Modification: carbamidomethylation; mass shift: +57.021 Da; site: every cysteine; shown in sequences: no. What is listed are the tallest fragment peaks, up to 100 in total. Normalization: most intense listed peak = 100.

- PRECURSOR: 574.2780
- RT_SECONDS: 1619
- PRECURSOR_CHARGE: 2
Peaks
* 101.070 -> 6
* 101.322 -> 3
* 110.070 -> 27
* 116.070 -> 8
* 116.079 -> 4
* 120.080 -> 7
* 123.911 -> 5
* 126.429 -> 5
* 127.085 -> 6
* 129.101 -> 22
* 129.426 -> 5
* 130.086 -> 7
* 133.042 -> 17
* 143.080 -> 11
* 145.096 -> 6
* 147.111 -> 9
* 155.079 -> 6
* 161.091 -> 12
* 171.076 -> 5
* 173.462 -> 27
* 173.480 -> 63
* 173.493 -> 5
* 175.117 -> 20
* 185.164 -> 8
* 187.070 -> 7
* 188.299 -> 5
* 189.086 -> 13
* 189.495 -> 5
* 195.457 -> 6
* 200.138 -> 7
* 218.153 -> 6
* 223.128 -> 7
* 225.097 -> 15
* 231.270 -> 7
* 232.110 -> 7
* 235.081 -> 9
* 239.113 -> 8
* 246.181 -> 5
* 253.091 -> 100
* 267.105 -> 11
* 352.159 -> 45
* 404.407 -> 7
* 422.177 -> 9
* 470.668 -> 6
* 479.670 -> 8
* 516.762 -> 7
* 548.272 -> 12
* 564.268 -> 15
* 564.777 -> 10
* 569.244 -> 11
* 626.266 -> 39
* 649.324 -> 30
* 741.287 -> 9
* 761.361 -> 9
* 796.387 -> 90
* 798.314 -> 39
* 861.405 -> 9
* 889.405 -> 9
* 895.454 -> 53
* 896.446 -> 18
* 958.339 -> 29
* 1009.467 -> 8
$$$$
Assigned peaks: y(1) +R = 175.117; y(6) = 548.272; y(7) +T = 649.324; y(8) +F = 796.387; y(9) +V = 895.454; y(10)²⁺ +H = 516.762; b(2) +DH = 253.091; b(3) +V = 352.159; b(2)-H2O = 235.081; a(2) = 225.097; AA internal = 143.080; imm(H) = 110.070; imm(F) = 120.080
Candidates, best first:
1. DHVFTAASGSR: 0.99
Modifications: none; Elemental formula: C48H74N16O17; Error: -0.3 ppm; Intensity explained: 43%; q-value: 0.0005; Organism: Labeo rohita; Order not shown by the fragments: A6-S10

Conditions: organism=Labeo rohita. SDS lysis, FASP trypsin digestion, C18 tip cleanup; 1 ug peptides on Easy-nLC 1200 with Orbitrap Fusion, 120 min gradient, DDA, label-free quantification. Sample conditions: material: intestine tissue; treatment: vehicle (PBS injection); time: 48 hours post infection. The proteins underwent trypsin digestion. Spectra were recorded on Orbitrap Fusion using HCD fragmentation.